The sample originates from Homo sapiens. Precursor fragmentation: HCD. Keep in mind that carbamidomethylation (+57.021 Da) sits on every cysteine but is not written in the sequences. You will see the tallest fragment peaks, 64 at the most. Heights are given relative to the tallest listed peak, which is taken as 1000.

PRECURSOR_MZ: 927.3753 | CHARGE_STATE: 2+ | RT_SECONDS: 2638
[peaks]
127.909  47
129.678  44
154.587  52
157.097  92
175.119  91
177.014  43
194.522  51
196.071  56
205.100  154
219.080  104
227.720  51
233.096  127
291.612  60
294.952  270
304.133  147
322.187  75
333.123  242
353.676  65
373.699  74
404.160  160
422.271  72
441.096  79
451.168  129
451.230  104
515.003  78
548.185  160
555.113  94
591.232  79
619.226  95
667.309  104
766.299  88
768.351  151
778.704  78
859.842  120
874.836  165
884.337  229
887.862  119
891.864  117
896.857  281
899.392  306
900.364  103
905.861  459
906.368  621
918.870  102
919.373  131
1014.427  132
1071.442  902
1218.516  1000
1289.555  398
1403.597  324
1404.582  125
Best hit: TMAM(ox)NAFGDMTSEEFR
Match probability: 99%
Precursor error: -3.8 ppm; Matched intensity: 58%; Protein match: Procathepsin L (CTSL, P07711); Position in protein: 74-89; Taxon: Homo sapiens; Observed mass: 1852.736 Da; Residues whose order the peaks leave open: T1-M2, S12-E13
Ions assigned: 175.119 [y1], 205.100 [a2], 219.080 [internal-AM(ox)], 233.096 [b2], 304.133 [b3], 322.187 [y2], 333.123 [internal-AM(ox)N], 404.160 [internal-AM(ox)NA], 451.168 [b4], 451.230 [y3], 548.185 [b5-NH3], 619.226 [b6-NH3], 667.309 [y5], 766.299 [b7-NH3], 768.351 [y6], 899.392 [y7], 918.870 [precursor-NH3(2+)], 919.373 [precursor-NH3(2+) 13C], 1014.427 [y8], 1071.442 [y9], 1218.516 [y10], 1289.555 [y11], 1403.597 [y12]